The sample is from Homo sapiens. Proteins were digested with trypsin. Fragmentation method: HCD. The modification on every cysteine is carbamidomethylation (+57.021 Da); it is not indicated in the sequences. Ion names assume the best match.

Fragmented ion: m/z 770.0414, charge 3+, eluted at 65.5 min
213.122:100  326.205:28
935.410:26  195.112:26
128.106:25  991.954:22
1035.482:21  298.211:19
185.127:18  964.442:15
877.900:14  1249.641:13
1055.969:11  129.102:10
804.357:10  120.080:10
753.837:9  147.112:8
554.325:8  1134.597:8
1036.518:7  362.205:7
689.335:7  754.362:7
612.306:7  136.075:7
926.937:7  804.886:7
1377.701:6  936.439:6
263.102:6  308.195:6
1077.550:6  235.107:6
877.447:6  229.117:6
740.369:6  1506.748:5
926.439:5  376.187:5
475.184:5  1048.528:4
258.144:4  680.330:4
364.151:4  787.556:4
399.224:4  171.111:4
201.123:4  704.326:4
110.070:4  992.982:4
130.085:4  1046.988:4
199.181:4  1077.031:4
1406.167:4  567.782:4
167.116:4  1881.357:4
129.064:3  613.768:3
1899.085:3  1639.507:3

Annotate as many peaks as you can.
y1	147.112
y3	362.205
y5	612.306
y6	740.369
y8	964.442
y9	1035.482
y10++	567.782
y12++	689.335
y13++	753.837
y14++	804.357
y15++	877.900
y16++	935.410
y17++	991.954
y19++	1077.031
b2	213.122
b3	326.205
b5	554.325
y1-H2O	129.102
y1-NH3	130.085
y2-NH3	258.144
y12-H2O++	680.330
b2-H2O	195.112
b3-H2O	308.195
a1	128.106
a2	185.127
a3	298.211
int. GI	171.111
int. LD-CO	201.123
int. LD	229.117
int. DF-CO	235.107
int. DF	263.102
int. DFT	364.151
int. LDF	376.187
int. GILD	399.224
immonium H	110.070
immonium F	120.080
immonium Y	136.075

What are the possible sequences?
[+42.0106]-LGILDFTEQDVASHQSYSQK [0.99]